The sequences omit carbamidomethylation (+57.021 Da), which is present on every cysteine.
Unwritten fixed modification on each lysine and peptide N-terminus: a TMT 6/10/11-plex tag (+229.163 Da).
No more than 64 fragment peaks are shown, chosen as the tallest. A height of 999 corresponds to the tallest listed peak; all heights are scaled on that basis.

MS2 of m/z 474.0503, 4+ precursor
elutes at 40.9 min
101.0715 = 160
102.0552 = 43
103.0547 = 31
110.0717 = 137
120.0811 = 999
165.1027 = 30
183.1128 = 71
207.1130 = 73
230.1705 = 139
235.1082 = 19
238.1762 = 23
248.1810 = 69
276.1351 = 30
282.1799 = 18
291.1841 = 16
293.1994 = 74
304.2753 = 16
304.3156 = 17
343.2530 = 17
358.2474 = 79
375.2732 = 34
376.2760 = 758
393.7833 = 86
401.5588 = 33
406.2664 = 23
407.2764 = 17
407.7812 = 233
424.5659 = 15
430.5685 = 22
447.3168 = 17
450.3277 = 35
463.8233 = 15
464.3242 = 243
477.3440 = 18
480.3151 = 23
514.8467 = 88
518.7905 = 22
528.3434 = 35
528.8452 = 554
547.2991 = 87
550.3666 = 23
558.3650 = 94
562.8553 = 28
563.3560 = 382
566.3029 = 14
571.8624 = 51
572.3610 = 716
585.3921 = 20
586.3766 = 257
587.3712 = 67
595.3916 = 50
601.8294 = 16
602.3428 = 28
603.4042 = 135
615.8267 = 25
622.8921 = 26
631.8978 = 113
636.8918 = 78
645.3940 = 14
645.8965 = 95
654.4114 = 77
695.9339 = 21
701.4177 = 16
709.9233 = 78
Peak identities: 376.28 is y1 +K; 238.18 is y2(2+) +V; 603.40 is y3 +Q; 358.25 is b2(2+) +KQ; 407.78 is b3(2+) +V; 464.32 is b4(2+) +L; 528.85 is b5(2+) +E; 572.36 is b6(2+) +S; 645.90 is b7(2+) +F; 709.92 is b8(2+) +Q; 585.39 is y3-H2O; 586.38 is y3-NH3; 563.36 is b6-H2O(2+); 636.89 is b7-H2O(2+); 701.42 is b8-NH3(2+); 207.11 is int SF-CO; 235.11 is int SF; 276.14 is int FQ; 101.07 is imm. Q; 102.06 is imm. E; 120.08 is imm. F; 230.17 is intact tag
Possible identities:
1) KQVLESFQVK, probability 99%
Formula: C79[13C]12H152N17[15N]3O22
Monoisotopic mass: 1892.1704 Da
Precursor mass error: +0.9 ppm
Bonds covered: 8 of 9
Observed mass: 1892.172 Da
Order not shown by the fragments: K1-Q2

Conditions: Biological source: Rattus norvegicus. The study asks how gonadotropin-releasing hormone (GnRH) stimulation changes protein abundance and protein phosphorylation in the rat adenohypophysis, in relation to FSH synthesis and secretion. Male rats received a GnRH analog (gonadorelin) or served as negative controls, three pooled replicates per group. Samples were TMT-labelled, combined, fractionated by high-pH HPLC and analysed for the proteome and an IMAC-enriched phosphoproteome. Peptides were generated by digestion with trypsin. Recorded with HCD fragmentation (instrument: Q Exactive HF).